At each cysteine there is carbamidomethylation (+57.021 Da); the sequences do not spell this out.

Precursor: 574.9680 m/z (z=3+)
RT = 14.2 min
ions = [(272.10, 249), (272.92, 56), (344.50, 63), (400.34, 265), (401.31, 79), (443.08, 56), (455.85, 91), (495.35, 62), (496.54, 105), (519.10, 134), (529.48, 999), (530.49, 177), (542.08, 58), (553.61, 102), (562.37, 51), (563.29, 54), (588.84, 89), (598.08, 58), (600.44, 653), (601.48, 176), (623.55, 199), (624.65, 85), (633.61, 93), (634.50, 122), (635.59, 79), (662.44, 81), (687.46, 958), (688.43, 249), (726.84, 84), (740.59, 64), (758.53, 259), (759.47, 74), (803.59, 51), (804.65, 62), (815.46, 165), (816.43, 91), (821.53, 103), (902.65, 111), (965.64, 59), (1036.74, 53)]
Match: LGQRPAPTSGASAEQPR (secure, 99%)
Chemical formula: C71H119N25O25; Error: +0.7 ppm; Explained intensity: 84%; Bonds covered: 9 of 16; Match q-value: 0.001; Order taken from the database: L1-A6, P7-T8, P16-R17
Peaks accounted for:
  344.50 y6++
  400.34 y3
  401.31 y3 isotope
  519.10 b11++
  529.48 y4
  530.49 y4 isotope
  542.08 y11-H2O++
  553.61 b12-H2O++
  562.37 b12++
  588.84 b13-H2O++
  598.08 b13++
  600.44 y5
  601.48 y5 isotope
  623.55 b6
  624.65 b6 isotope
  662.44 b14++
  687.46 y6
  688.43 y6 isotope
  726.84 b15++
  740.59 y7-H2O
  758.53 y7
  759.47 y7 isotope
  803.59 b8-H2O
  815.46 y8
  816.43 y8 isotope
  821.53 b8
  902.65 y9
  965.64 b10
  1036.74 b11

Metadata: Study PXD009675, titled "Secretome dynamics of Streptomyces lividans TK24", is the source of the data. Species sampled: Streptomyces lividans TK24. Recorded for this sample: strain: TK24; material: culture supernatant (secretome); medium: minimal medium; time: late-log exponential phase; method: in-solution digestion. Proteins were cut into peptides with trypsin. Tandem mass spectra were obtained by CID. Fragment tolerance: 0.5 m/z.